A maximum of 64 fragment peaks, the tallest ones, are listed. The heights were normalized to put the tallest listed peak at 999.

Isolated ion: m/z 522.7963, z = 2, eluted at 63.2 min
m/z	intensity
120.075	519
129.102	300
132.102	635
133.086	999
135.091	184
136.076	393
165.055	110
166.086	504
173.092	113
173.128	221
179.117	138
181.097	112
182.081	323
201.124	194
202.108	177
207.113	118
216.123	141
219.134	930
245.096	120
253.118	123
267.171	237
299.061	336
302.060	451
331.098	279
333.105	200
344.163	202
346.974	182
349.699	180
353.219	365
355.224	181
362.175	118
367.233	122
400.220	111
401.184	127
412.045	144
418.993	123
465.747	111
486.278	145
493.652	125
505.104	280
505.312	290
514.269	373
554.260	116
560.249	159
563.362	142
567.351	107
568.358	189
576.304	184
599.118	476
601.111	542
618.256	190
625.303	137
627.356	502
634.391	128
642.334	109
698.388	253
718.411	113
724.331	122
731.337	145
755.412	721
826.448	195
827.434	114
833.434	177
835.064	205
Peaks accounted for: 132.102 (y1 +L); 219.134 (y2 +S); 245.096 (b2 +M[+15.9949]P); 344.163 (b3 +V); 401.184 (b4 +G); 514.269 (b5 +L); 627.356 (b6 +I); 698.388 (b7 +A); 755.412 (b8 +G); 826.448 (b9 +A); 201.124 (y2-18); 400.220 (y5-18); 181.097 (b2-64); 634.391 (b7-64); 367.233 (int. PVGL)
Candidate: M[+15.9949]PVGLIAGASL
Confidence: 0.99
PTMs: oxidation on M1
Elemental formula: C46H81N11O14S
Theoretical neutral mass: 1043.5685 Da
Bonds covered: 9 of 10
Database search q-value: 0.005
Precursor neutral mass: 1043.578 Da
Stretches of unproven order: M1-P2

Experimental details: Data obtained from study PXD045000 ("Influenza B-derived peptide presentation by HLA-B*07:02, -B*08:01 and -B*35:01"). The sample derives from Homo sapiens. Sample conditions: strain: C1R.B*35:01; material: B-lymphoblastoid cells; genotype: transfected with HLA-B*35:01; treatment: uninfected; extract: HLA class I peptides immunopurified with W6/32 antibody; fraction: pool 9. The peptides were not produced by a protease digestion step. Mass spectrometer used: Q Exactive.